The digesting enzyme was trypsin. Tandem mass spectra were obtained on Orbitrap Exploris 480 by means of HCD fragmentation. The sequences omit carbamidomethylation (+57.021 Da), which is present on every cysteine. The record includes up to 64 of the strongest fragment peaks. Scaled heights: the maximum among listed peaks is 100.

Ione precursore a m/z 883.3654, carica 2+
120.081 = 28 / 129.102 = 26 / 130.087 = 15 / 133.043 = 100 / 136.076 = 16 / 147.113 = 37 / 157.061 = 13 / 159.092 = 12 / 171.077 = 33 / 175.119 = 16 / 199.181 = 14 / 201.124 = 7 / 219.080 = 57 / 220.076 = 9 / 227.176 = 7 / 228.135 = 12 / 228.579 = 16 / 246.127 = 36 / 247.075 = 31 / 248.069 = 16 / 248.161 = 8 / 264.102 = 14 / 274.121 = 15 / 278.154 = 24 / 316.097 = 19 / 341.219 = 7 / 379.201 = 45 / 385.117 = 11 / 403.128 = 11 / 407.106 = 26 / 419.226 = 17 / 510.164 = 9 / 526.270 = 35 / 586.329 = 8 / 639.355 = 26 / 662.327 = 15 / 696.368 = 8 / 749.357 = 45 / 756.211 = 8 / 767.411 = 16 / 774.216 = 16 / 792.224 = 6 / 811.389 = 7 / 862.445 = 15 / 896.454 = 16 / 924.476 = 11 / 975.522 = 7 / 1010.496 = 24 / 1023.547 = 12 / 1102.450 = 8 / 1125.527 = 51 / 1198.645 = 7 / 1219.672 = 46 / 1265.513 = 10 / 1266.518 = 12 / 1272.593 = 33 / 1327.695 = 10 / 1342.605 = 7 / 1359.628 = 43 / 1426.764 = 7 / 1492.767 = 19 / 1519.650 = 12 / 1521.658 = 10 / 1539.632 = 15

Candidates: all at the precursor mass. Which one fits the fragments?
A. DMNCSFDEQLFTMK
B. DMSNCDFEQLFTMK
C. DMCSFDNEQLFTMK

C, which is DMCSFDNEQLFTMK. Matches (b and y ions) = 9 for A, 9 for B and 14 for C.

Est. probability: 0.99
Fragment assignments:
y(1)	147.113
y(2)	278.154
y(3)	379.201
y(4)	526.270
y(5)	639.355
y(6)	767.411
y(7)	896.454
y(8)	1010.496
y(9)	1125.527
y(10)	1272.593
y(11)	1359.628
y(12)	1519.650
b(2)	247.075
b(3)	407.106
y(1)-H2O	129.102
y(1)-NH3	130.087
y(11)-NH3	1342.605
a(2)	219.080
int. CS-CO	220.076
int. CS	248.069
int. CSFD	510.164
immonium F	120.081
immonium C(cam)	133.043